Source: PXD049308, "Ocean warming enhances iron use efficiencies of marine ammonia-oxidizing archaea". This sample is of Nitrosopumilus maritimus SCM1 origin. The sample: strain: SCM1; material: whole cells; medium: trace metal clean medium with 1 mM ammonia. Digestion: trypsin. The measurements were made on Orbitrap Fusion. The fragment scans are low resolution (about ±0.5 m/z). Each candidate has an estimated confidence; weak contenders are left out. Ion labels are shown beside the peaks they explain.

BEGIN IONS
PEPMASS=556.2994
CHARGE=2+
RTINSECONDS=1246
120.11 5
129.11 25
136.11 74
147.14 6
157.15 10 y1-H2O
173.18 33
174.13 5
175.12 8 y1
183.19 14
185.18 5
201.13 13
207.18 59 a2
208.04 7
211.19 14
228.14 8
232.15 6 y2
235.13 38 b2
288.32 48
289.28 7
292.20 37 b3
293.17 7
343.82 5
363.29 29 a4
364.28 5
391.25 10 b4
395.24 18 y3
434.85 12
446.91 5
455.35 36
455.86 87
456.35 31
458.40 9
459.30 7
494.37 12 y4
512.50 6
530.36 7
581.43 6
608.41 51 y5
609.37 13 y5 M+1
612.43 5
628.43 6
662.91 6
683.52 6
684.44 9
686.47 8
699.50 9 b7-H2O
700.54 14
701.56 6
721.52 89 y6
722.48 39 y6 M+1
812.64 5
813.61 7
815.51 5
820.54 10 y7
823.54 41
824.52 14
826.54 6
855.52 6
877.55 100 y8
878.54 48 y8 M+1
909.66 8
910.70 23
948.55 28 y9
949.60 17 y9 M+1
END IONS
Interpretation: YAGVINVYGR, probability 99%
Mods: none; Calculated mass: 1110.5822 Da; Precursor error: +1.8 ppm; Intensity explained: 49%; Backbone bonds with an ion: 9 of 9; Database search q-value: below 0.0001; Source protein: Roadblock/LAMTOR2 domain-containing protein (Nmar_0852, A9A1B3); Position in protein: 32-41; Stretches of unproven order: none